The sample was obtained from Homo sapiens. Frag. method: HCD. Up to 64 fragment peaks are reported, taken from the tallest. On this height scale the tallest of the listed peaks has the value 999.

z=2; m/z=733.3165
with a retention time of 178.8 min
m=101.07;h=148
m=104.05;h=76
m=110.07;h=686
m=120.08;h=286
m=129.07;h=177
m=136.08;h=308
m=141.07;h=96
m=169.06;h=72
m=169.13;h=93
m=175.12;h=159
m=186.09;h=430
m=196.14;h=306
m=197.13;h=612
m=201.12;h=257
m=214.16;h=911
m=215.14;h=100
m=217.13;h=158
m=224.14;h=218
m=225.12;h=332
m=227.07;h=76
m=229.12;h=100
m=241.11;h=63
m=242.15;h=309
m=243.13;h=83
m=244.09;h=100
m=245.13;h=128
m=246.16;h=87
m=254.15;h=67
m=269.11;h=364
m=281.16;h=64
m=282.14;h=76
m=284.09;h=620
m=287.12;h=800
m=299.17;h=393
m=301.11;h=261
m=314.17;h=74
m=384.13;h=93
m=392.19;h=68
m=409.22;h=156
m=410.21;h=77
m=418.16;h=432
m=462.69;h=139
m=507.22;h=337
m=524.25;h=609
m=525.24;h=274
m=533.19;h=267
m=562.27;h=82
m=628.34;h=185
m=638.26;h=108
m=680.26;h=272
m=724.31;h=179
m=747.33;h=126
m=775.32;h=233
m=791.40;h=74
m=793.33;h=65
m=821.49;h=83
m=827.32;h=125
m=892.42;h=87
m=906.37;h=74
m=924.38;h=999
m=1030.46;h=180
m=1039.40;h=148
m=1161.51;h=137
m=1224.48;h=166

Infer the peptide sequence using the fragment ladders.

For the precursor at m/z 733.3165 in charge state 2+, the neutral mass is 1464.618 Da.

Starting from water plus a proton (19.018), the y series reads from the C-terminus:
y2 287.12: +268.10 = possibly H + M (order not shown)
y3 418.16: +131.04 = M
y4 533.19: +115.03 = D
y5 680.26: +147.07 = F
y6 827.32: +147.06 = F
y7 924.38: +97.06 = P
y8 1039.40: +115.02 = D
y10 1224.48: +185.08 = possibly A + N, or G + Q (order not shown)
From the end of the y ladder to the whole peptide (MH+): 241.15 = possibly L/I + Q (order not shown)

The b ladder begins at 1.007 (a proton) and is read from the N-terminus:
b2 242.15: +241.14 = possibly L/I + Q (order not shown)
b3 299.17: +57.02 = G

b 299.17 plus y 1039.40 differs from the neutral mass plus two protons by 128.06 = Q

So far the sequence reads [241.14]GQDPFFDM[268.10], with masses in place of the unread parts.

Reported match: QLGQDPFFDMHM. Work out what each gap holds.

- QL: calculated 241.143, observed 241.14
- HM: calculated 268.099, observed 268.10
The whole peptide comes to 1464.617 Da, against 1464.618 measured.

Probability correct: 0.99
Matched peaks: 101.07 [a1], 104.05 [M immonium], 110.07 [H immonium], 120.08 [F immonium], 186.09 [internal GQ], 214.16 [a2], 217.13 [internal PF-CO], 224.14 [b2-H2O], 225.12 [b2-NH3], 242.15 [b2], 244.09 [internal QD], 245.13 [internal PF], 269.11 [y2-H2O], 281.16 [b3-H2O], 282.14 [b3-NH3], 287.12 [y2], 299.17 [b3], 301.11 [internal GQD], 384.13 [internal DMH], 409.22 [b4-H2O], 418.16 [y3], 462.69 [y7²⁺], 507.22 [internal DPFF], 524.25 [b5-H2O], 533.19 [y4], 638.26 [internal PFFDM], 680.26 [y5], 724.31 [p-H2O²⁺], 775.32 [internal PFFDMH], 827.32 [y6], 906.37 [y7-H2O], 924.38 [y7], 1030.46 [b9-H2O], 1039.40 [y8], 1161.51 [b10-H2O], 1224.48 [y10]